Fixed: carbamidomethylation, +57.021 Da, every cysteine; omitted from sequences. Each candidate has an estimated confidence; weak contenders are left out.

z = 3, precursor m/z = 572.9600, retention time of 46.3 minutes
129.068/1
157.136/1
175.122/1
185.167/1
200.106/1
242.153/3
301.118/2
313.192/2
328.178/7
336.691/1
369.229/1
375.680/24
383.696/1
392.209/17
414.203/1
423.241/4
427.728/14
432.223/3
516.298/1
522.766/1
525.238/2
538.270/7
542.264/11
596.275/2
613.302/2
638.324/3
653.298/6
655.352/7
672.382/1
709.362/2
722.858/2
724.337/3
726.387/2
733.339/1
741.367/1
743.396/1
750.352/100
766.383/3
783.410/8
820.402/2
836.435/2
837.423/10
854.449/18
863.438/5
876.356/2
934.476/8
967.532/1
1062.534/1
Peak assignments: 175.122 y1+ | 423.241 y3+ | 538.270 y4+ | 653.298 y5+ | 750.352 y6+ | 375.680 y6++ | 863.438 y7+ | 432.223 y7++ | 934.476 y8+ | 1062.534 y9+ | 242.153 b2+ | 542.264 b5+ | 655.352 b6+ | 783.410 b7+ | 854.449 b8+ | 967.532 b9+ | 522.766 y9-H2O++ | 525.238 b5-NH3+ | 638.324 b6-NH3+ | 766.383 b7-NH3+ | 836.435 b8-H2O+ | 837.423 b8-NH3+ | 200.106 QA internal | 301.118 DNA internal | 313.192 ALQ internal | 414.203 DNAL internal
Interpretation: LQDNALQALPDDTFR - 0.99
Mods: none
Precursor mass error: +6.0 ppm
Matched intensity: 78%
Protein match: Reticulon-4 receptor (RTN4R, Q9BZR6)
Residues the ladder does not order: L1-Q2, D3-A5, T13-F14

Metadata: Species of origin: Homo sapiens. Acquired with HCD fragmentation.